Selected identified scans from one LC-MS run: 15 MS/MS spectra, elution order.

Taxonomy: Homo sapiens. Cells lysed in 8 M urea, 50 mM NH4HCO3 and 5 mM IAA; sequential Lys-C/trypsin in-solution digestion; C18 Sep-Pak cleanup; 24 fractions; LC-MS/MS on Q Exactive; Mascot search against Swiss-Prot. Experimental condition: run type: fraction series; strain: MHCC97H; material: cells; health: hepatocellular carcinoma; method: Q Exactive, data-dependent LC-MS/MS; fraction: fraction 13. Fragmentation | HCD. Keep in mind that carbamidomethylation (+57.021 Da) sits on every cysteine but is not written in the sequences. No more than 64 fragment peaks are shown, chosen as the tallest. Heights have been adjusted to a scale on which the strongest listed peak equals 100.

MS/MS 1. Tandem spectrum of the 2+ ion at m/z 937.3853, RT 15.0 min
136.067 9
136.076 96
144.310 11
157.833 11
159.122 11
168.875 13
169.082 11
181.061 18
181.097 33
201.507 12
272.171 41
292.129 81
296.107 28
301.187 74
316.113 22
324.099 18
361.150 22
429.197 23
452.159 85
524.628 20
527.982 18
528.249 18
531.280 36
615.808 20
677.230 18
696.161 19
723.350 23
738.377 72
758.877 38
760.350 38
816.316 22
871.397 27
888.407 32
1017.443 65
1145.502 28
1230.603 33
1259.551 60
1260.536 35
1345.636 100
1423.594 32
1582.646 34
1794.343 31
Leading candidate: YQCYNQEQNDTEGPK (very strong)
PTMs: only the fixed ones | Intensity explained: 47% | From protein: Centrosome-associated protein 350 (CEP350, Q5VT06) | Residues: 2588-2602 | Protein's organism: Homo sapiens | Order not shown by the fragments: Y1-Q2, N9-D10, T11-E12, G13-K15
Interpreted peaks: imm(Y) (136.08) | b2 (292.13) | internal CY-CO (296.11) | y3 (301.19) | internal CY (324.10) | b3 (452.16) | y5 (531.28) | y7 (760.35) | y8 (888.41) | y9 (1017.44) | y10 (1145.50) | y11 (1259.55) | y13 (1582.65)

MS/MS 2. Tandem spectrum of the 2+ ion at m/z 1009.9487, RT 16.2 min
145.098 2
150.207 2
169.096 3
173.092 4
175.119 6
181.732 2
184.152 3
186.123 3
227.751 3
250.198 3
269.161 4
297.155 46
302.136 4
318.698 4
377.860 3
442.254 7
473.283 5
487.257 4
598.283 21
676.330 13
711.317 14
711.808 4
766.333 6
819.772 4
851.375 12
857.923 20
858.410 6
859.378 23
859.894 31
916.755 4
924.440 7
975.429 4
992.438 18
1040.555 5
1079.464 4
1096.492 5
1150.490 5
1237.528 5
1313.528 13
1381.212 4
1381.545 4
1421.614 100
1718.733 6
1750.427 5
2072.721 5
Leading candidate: TAEPAQPSSASGSGN(deam)SDDAIR (strong)
PTMs: deamidation on N15 | Intensity explained: 63% | From protein: Homeobox protein cut-like 1 (CUX1, P39880) | Residues: 687-707 | Protein's organism: Homo sapiens | Order not shown by the fragments: T1-A2, P4-Q6, P7-S8, G12-N15, S16-I20
Interpreted peaks: a2 (145.10) | internal PA (169.10) | b2 (173.09) | y1 (175.12) | internal PAQ (297.16) | b3 (302.14) | b6 (598.28) | y6 (676.33) | y15++ (711.32) | y16-H2O++ (766.33) | b9-H2O (851.38) | y18++ (859.38) | y10 (992.44) | y11 (1079.46) | y12 (1150.49) | y13 (1237.53) | y15 (1421.61)

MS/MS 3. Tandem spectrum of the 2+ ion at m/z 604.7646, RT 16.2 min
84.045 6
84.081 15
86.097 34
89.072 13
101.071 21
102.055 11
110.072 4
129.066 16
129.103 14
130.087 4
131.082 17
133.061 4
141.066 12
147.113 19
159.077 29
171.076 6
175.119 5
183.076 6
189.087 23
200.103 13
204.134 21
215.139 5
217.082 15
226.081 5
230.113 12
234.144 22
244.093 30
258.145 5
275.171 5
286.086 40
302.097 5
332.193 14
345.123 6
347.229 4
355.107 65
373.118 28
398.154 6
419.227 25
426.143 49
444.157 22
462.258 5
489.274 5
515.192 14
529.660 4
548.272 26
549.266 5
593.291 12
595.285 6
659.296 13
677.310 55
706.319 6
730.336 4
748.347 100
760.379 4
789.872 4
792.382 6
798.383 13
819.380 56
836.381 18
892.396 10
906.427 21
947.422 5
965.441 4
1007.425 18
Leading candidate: CAASAAEESGAGK (very strong)
PTMs: only the fixed ones | Intensity explained: 40% | From protein: SH2 domain-containing adapter protein B (SHB, Q15464) | Residues: 224-236 | Protein's organism: Homo sapiens | Order not shown by the fragments: C1-A3
Interpreted peaks: imm(E-H2O) (84.05) | imm(K-NH3) (84.08) | imm(E) (102.06) | y1-H2O (129.10) | y1-NH3 (130.09) | y1 (147.11) | y2 (204.13) | internal AAS (230.11) | y3-NH3 (258.15) | y3 (275.17) | y4 (332.19) | y5 (419.23) | y6 (548.27) | y7-H2O (659.30) | y7 (677.31) | y8-H2O (730.34) | y8 (748.35) | y9 (819.38) | y10 (906.43)

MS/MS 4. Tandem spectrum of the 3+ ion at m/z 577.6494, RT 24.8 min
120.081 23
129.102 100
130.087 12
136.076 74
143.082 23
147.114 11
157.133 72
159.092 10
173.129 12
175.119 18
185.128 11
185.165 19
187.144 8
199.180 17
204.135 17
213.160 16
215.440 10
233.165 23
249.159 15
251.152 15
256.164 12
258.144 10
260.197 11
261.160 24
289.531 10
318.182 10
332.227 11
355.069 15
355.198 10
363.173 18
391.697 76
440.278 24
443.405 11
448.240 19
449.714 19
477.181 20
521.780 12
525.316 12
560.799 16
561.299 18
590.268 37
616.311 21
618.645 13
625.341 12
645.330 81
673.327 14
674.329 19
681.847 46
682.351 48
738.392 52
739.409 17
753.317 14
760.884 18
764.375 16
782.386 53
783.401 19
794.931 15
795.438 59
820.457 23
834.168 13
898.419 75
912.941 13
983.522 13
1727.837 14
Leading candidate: AALLNQHYQVNFKGK (very strong)
PTMs: none | Intensity explained: 35% | From protein: Bifunctional glutamate/proline--tRNA ligase (EPRS1, P07814) | Residues: 217-231 | Protein's organism: Homo sapiens | Order not shown by the fragments: N5-Q6, Q9-F12
Interpreted peaks: imm(F) (120.08) | y1-H2O (129.10) | y1-NH3 (130.09) | imm(Y) (136.08) | b2 (143.08) | y1 (147.11) | y2 (204.14) | b3 (256.16) | y3 (332.23) | y9++ (560.80) | b10-NH3++ (561.30) | y10-NH3++ (616.31) | y11-NH3++ (673.33) | y11++ (681.85) | y11++ iso1 (682.35) | y12++ (738.39) | y13++ (794.93) | y7 (820.46) | y8 (983.52)

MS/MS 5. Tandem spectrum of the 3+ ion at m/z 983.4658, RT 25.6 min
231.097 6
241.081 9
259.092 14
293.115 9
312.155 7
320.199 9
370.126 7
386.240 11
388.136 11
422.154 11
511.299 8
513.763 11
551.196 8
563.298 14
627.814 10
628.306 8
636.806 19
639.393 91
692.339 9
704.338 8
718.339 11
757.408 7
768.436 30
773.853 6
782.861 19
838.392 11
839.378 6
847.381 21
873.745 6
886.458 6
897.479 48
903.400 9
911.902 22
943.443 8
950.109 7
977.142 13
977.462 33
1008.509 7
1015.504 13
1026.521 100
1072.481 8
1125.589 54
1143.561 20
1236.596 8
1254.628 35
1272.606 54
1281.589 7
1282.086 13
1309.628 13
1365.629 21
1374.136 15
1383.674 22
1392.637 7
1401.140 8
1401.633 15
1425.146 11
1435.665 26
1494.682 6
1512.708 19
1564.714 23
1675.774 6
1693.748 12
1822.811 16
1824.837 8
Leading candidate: VTEGTIREEQEYEEEVEEEPRPAAK via the M+1 peak (strong)
PTMs: none | Intensity explained: 90% | From protein: Band 4.1-like protein 2 (EPB41L2, O43491) | Residues: 762-786 | Protein's organism: Homo sapiens | Order not shown by the fragments: G4-E8, P20-R21, P22-A23
Interpreted peaks: internal TE (231.10) | internal EE-H2O (241.08) | internal EE (259.09) | internal EY (293.12) | b3-H2O (312.16) | y6++ (320.20) | internal EEE-H2O (370.13) | y4 (386.24) | internal EEE (388.14) | internal EYE (422.15) | y9++ (513.76) | internal EYEE (551.20) | y10++ (563.30) | y11++ (627.81) | b11++ (636.81) | y6 (639.39) | y12++ (692.34) | b12++ (718.34) | y7 (768.44) | b13-H2O++ (773.85) | b13++ (782.86) | y14++ (838.39) | b14++ (847.38) | b8 (886.46) | y8 (897.48) | b15++ (911.90) | y24+++ (950.11) | parent-NH3+++ (977.46) | y9-H2O (1008.51) | b9 (1015.50) | y9 (1026.52) | y10 (1125.59) | b10 (1143.56) | y11 (1254.63) | b11 (1272.61) | b21++ (1281.59) | b21++ iso1 (1282.09) | y22++ (1309.63) | b23++ (1365.63) | y23++ (1374.14) | y12 (1383.67) | b24-NH3++ (1392.64) | b24++ (1401.14) | b24++ iso1 (1401.63) | b12 (1435.67) | y13 (1512.71) | b13 (1564.71) | y14 (1675.77) | b14 (1693.75) | b15 (1822.81)

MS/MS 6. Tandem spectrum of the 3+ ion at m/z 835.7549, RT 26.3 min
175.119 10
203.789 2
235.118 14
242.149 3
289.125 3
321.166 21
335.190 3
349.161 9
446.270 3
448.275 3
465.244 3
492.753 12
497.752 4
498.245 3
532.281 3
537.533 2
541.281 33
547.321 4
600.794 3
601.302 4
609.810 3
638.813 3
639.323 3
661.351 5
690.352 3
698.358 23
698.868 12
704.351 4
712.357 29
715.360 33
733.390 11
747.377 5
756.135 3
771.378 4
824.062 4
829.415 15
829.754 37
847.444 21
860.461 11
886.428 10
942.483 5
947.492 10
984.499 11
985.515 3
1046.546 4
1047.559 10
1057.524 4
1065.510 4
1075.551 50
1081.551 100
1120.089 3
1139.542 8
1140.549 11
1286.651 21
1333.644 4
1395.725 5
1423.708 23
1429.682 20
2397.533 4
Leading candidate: RQEVFSLSQPGGHPHNWTAISR via the M+1 peak (strong)
PTMs: none | Intensity explained: 73% | From protein: Nucleoporin NDC1 (NDC1, Q9BTX1) | Residues: 346-367 | Protein's organism: Homo sapiens | Order not shown by the fragments: R1-S6, P10-G12, I20-S21
Interpreted peaks: y1 (175.12) | internal HP (235.12) | internal PHN (349.16) | y4 (446.27) | b8-H2O++ (465.24) | y8++ (492.75) | y9-H2O++ (532.28) | y9++ (541.28) | y5 (547.32) | y10-NH3++ (601.30) | y10++ (609.81) | b13++ (712.36) | y13++ (715.36) | y6 (733.39) | b6 (747.38) | b15++ (829.42) | parent-NH3+++ (829.75) | y7 (847.44) | b7 (860.46) | b16++ (886.43) | b8 (947.49) | y8 (984.50) | a9 (1047.56) | b19++ (1065.51) | b9 (1075.55) | y9 (1081.55) | b12 (1286.65) | b13 (1423.71)

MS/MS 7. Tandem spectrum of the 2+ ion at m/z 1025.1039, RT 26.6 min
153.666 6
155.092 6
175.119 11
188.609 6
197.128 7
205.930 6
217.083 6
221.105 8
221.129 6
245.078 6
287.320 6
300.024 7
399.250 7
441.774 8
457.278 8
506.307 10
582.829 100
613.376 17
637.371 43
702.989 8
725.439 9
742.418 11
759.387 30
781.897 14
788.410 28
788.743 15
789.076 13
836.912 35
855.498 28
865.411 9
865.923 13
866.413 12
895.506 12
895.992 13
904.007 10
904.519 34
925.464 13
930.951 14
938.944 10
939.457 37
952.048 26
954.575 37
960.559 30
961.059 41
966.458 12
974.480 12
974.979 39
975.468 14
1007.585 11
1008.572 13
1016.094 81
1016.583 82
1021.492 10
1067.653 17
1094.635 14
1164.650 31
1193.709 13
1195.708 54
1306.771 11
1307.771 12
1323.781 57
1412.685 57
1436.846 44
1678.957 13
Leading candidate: KLQNQLQGAIVIERPNVK via the M+1 peak (strong)
PTMs: none | Intensity explained: 40% | From protein: Vacuolar protein sorting-associated protein 4B (VPS4B, O75351) | Residues: 115-132 | Protein's organism: Homo sapiens | Order not shown by the fragments: N4-Q5, G8-A9, P15-K18
Interpreted peaks: y4 (457.28) | y5 (613.38) | b6 (725.44) | y6 (742.42) | y7 (855.50) | y16-NH3++ (895.51) | y16++ (904.01) | y17-NH3++ (952.05) | y8 (954.58) | y17++ (960.56) | y17++ iso1 (961.06) | parent-NH3++ (1016.09) | y9 (1067.65) | b10 (1094.64) | b11 (1193.71) | y11 (1195.71) | b12 (1306.77) | b12 iso1 (1307.77) | y12 (1323.78) | y13 (1436.85) | y15 (1678.96)

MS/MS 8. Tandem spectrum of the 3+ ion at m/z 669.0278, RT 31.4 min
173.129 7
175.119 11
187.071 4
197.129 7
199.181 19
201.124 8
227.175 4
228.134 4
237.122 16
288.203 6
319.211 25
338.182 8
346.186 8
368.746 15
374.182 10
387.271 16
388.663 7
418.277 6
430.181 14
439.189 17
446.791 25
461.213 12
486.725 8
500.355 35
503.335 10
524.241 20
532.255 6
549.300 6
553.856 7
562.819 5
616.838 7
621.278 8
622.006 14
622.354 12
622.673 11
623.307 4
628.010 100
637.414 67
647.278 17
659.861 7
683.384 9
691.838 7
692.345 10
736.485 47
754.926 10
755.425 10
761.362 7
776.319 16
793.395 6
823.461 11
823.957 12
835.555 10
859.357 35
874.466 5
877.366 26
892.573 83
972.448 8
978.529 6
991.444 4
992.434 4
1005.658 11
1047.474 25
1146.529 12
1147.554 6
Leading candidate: (ac)-M(ox)LGHSADETIGVVHLVLR (strong)
PTMs: acetylation on the N-terminus and oxidation on M1 | Intensity explained: 43% | From protein: E3 ubiquitin-protein ligase RNF213 (RNF213, Q63HN8) | Residues: 4630-4647 | Protein's organism: Homo sapiens | Order not shown by the fragments: M1-G3, S5-E8
Interpreted peaks: y1 (175.12) | internal AD (187.07) | y2 (288.20) | y5++ (319.21) | y6++ (368.75) | y3 (387.27) | y7++ (418.28) | y8++ (446.79) | y4 (500.36) | y9++ (503.34) | y10++ (553.86) | y5 (637.41) | y6 (736.49) | y14++ (754.93) | y14++ iso1 (755.43) | y15++ (823.46) | y15++ iso1 (823.96) | y7 (835.56) | y8 (892.57) | y9 (1005.66)

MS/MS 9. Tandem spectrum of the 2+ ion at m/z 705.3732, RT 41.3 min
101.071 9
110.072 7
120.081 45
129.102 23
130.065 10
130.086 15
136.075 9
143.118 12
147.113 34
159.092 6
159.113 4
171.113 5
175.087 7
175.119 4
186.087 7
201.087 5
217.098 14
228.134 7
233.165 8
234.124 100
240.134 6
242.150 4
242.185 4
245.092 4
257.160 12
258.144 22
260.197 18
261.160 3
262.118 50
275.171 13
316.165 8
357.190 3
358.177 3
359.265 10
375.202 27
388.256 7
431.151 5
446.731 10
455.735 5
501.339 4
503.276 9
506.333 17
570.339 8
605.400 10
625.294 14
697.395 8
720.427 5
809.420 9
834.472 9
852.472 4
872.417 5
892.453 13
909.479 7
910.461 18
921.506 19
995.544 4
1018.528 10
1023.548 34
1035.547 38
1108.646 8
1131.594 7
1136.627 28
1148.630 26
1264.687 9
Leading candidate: NFLNSNDVFVLK (very strong)
PTMs: none | Intensity explained: 57% | From protein: Villin-1 (VIL1, P09327) | Residues: 538-549 | Protein's organism: Homo sapiens | Order not shown by the fragments: N1-F2
Interpreted peaks: imm(F) (120.08) | y1-H2O (129.10) | y1-NH3 (130.09) | y1 (147.11) | internal LN (228.13) | internal FL-CO (233.17) | a2 (234.12) | y2-H2O (242.19) | b2-NH3 (245.09) | y2 (260.20) | internal FL (261.16) | b2 (262.12) | b3-H2O (357.19) | b3-NH3 (358.18) | y3 (359.27) | b3 (375.20) | internal NSND (431.15) | y4 (506.33) | y5 (605.40) | y6 (720.43) | y7 (834.47) | y8 (921.51) | y9-NH3 (1018.53) | y9 (1035.55) | y10-NH3 (1131.59) | y10 (1148.63)

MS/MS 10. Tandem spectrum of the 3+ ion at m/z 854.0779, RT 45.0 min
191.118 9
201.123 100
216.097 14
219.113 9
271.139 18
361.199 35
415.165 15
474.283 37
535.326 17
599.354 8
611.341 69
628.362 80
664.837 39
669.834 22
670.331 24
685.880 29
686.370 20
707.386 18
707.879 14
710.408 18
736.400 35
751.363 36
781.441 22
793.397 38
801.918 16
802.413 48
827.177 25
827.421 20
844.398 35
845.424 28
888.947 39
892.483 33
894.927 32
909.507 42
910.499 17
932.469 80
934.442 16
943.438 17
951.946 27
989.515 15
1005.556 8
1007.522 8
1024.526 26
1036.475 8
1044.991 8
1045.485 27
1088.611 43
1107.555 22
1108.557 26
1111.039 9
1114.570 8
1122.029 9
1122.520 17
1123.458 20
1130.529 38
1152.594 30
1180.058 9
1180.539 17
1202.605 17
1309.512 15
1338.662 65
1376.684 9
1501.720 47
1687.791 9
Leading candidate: SLVGNWNTWYGEQDQAVHLWR via the M+1 peak (strong)
PTMs: none | Intensity explained: 50% | From protein: Protein NipSnap homolog 1 (NIPSNAP1, Q9BPW8) | Residues: 107-127 | Protein's organism: Homo sapiens | Order not shown by the fragments: S1-L2, G4-N5, G11-E12, W20-R21
Interpreted peaks: b2 (201.12) | internal NT (216.10) | internal VGN (271.14) | y2 (361.20) | y3 (474.28) | y4 (611.34) | y11++ (669.83) | y11++ iso1 (670.33) | y5 (710.41) | y12++ (751.36) | y6 (781.44) | y13++ (844.40) | y7-NH3 (892.48) | y14++ (894.93) | y7 (909.51) | y15-NH3++ (943.44) | y15++ (951.95) | y8-NH3 (1007.52) | y8 (1024.53) | y16-NH3++ (1036.48) | y16++ (1044.99) | y16++ iso1 (1045.49) | y18++ (1130.53) | y9 (1152.59) | y19++ (1180.06) | y11 (1338.66) | y12 (1501.72) | y13 (1687.79)

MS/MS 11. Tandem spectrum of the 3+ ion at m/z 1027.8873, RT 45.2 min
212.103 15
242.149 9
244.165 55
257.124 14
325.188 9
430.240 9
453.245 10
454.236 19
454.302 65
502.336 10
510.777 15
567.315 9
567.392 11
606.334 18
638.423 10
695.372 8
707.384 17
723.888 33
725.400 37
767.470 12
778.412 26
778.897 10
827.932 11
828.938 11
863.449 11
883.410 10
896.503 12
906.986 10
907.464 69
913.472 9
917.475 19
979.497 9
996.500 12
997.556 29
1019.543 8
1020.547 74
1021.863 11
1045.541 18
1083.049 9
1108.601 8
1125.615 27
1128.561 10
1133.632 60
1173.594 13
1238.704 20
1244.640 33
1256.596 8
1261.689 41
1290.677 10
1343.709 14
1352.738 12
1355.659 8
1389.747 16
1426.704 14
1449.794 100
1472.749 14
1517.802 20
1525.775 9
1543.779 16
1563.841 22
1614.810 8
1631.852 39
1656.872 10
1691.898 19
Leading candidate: HGLANLTAELLQQGANPNLQTEEALPLPK via the M+1 peak (strong)
PTMs: none | Intensity explained: 72% | From protein: Rabankyrin-5 (ANKFY1, Q9P2R3) | Residues: 501-529 | Protein's organism: Homo sapiens | Order not shown by the fragments: H1-L6, A8-E9, P26-L27, P28-K29
Interpreted peaks: internal NP (212.10) | internal LQ (242.15) | y2 (244.17) | internal QQ (257.12) | internal PNL (325.19) | internal PNLQ (453.25) | b9++ (454.24) | y4 (454.30) | b10++ (510.78) | b11++ (567.32) | y5 (567.39) | b6 (606.33) | y6 (638.42) | b13++ (695.37) | b7 (707.38) | b14++ (723.89) | y13++ (725.40) | y7 (767.47) | y8 (896.50) | b9 (907.46) | y9 (997.56) | b10 (1020.55) | y10 (1125.62) | b11 (1133.63) | y11 (1238.70) | b12 (1261.69) | y12 (1352.74) | b13 (1389.75) | y13 (1449.79) | b15 (1517.80) | y14 (1563.84) | b16-NH3 (1614.81) | b16 (1631.85) | y16 (1691.90)
Looks chimeric with: LEGVLAEVAQHYQDTLIR (2+), giving y4 (502.34) | y8 (1045.54) | y9 (1173.59) | y10 (1244.64) | y11 (1343.71) | y12 (1472.75) | y13 (1543.78) | y14 (1656.87)

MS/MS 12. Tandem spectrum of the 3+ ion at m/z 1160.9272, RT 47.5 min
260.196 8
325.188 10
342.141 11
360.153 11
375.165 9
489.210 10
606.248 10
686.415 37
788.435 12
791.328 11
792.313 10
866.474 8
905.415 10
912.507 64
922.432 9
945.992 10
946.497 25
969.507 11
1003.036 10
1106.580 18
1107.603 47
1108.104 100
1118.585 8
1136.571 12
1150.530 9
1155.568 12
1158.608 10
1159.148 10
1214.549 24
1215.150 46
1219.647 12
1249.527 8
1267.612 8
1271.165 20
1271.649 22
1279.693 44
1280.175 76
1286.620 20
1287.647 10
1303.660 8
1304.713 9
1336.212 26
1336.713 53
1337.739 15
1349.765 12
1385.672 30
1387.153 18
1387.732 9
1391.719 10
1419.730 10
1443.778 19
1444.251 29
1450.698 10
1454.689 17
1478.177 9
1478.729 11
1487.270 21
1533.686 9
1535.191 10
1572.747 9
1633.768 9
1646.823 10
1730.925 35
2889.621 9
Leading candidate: NSGTFSSQIENTPILCPFHLQPVPEPETVLK via the M+1 peak (strong)
PTMs: only the fixed ones | Intensity explained: 57% | From protein: Iron-responsive element-binding protein 2 (IREB2, P48200) | Residues: 186-216 | Protein's organism: Homo sapiens | Order not shown by the fragments: N1-T4, S7-Q8, N11-T12, P13-L15, P17-H19, L20-V23, P24-E25, P26-V29, L30-K31
Interpreted peaks: y2 (260.20) | internal QPV (325.19) | b4-H2O (342.14) | b4 (360.15) | b5-H2O (489.21) | y6 (686.42) | b8-H2O (791.33) | b8-NH3 (792.31) | b9-NH3 (905.42) | y8 (912.51) | b9 (922.43) | y16++ (945.99) | y16++ iso1 (946.50) | y19++ (1107.60) | y19++ iso1 (1108.10) | y21++ (1215.15) | y11-NH3 (1219.65) | b12-NH3 (1249.53) | y22-NH3++ (1271.17) | y22++ (1279.69) | y23++ (1336.21) | y23++ iso1 (1336.71) | y12 (1349.77) | y24-NH3++ (1391.72) | y25++ (1443.78) | y26++ (1487.27) | b15-NH3 (1572.75) | y15 (1730.93)

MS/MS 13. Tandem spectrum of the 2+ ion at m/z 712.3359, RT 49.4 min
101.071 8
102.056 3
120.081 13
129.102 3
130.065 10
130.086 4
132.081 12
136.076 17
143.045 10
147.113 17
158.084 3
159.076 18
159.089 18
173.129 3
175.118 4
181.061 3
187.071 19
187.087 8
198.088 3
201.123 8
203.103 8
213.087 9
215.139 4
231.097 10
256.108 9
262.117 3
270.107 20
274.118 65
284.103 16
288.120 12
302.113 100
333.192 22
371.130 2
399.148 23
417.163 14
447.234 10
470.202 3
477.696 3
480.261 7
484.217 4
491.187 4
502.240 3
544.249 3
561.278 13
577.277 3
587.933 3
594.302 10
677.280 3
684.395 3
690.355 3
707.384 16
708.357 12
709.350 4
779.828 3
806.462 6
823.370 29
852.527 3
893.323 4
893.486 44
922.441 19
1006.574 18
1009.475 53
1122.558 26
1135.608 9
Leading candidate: N(deam)WLSVDFNNWK (very strong)
PTMs: deamidation on N1 | Intensity explained: 53% | From protein: Prostaglandin E synthase 3 (PTGES3, Q15185) | Residues: 97-107 | Protein's organism: Homo sapiens | Order not shown by the fragments: N1-W2, D6-F7
Interpreted peaks: imm(F) (120.08) | y1-H2O (129.10) | y1-NH3 (130.09) | y1 (147.11) | imm(W) (159.09) | internal LS-CO (173.13) | internal LS (201.12) | internal FN (262.12) | a2 (274.12) | b2-H2O (284.10) | b2 (302.11) | y2 (333.19) | y3 (447.23) | b4-H2O (484.22) | internal DFNN (491.19) | y4-NH3 (544.25) | y4 (561.28) | y6 (823.37) | y7 (922.44) | y8 (1009.48) | y9 (1122.56)
Looks chimeric with: DATEISVLNFWK (2+), giving b2 (187.07) | b3 (288.12) | b4 (417.16) | y3 (480.26) | y4 (594.30) | y5 (707.38) | y7 (893.49) | y8 (1006.57) | y9 (1135.61)

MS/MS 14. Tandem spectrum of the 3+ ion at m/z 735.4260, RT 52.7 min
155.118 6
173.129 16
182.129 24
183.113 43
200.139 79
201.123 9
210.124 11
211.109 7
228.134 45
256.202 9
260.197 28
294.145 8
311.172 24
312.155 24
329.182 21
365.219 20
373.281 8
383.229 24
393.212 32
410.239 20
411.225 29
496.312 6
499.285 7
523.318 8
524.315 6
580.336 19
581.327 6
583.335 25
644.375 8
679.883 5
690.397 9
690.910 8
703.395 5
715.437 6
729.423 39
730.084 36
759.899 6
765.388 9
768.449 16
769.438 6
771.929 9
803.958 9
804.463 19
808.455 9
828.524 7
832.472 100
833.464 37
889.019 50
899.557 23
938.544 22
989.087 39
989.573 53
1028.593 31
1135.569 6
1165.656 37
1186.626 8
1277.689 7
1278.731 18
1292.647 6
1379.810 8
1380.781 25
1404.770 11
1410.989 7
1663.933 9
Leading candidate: QVTVIGAGVTLHEALAAAELLK (very strong)
PTMs: none | Intensity explained: 69% | From protein: Transketolase (TKT, P29401) | Residues: 502-523 | Protein's organism: Homo sapiens | Order not shown by the fragments: Q1-V2, G8-V9, A16-E19, L21-K22
Interpreted peaks: internal VT-CO (173.13) | internal VT-H2O (183.11) | a2 (200.14) | internal VT (201.12) | b2-H2O (210.12) | b2-NH3 (211.11) | b2 (228.13) | y2 (260.20) | b3-H2O (311.17) | b3-NH3 (312.16) | b3 (329.18) | y3 (373.28) | b4-H2O (410.24) | b4-NH3 (411.23) | b5-H2O (523.32) | b5-NH3 (524.32) | b6-H2O (580.34) | b6-NH3 (581.33) | y11++ (583.34) | b14-H2O++ (679.88) | y13++ (690.40) | y7 (715.44) | parent-H2O+++ (729.42) | y15++ (768.45) | b16-H2O++ (771.93) | y16++ (803.96) | b9-NH3 (808.46) | y8 (828.52) | y17++ (832.47) | y18++ (889.02) | y9 (899.56) | y19++ (938.54) | y20++ (989.09) | y10 (1028.59) | y11 (1165.66) | y12 (1278.73) | y13 (1379.81) | y17 (1663.93)

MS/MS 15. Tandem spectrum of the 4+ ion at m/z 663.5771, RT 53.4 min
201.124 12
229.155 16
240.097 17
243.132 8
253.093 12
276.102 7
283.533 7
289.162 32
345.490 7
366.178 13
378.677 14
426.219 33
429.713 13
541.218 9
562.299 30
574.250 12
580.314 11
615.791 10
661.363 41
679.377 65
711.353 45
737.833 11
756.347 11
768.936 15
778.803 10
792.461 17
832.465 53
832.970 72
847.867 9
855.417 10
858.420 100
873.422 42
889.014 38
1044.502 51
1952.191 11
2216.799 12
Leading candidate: HDIITVLEQQENWWFGEVHGGR via the M+1 peak (strong)
PTMs: none | Intensity explained: 56% | From protein: Intersectin-2 (ITSN2, Q9NZM3) | Residues: 922-943 | Protein's organism: Homo sapiens | Order not shown by the fragments: H1-D2, I4-T5, E8-N12, G16-V18, G20-R22
Interpreted peaks: internal TV (201.12) | internal LE (243.13) | b2 (253.09) | y3 (289.16) | b3 (366.18) | y4 (426.22) | y8++ (429.71) | b5-H2O (562.30) | b5 (580.31) | y10++ (615.79) | b6-H2O (661.36) | b6 (679.38) | y7 (711.35) | b7 (792.46) | y8 (858.42) | y9 (1044.50)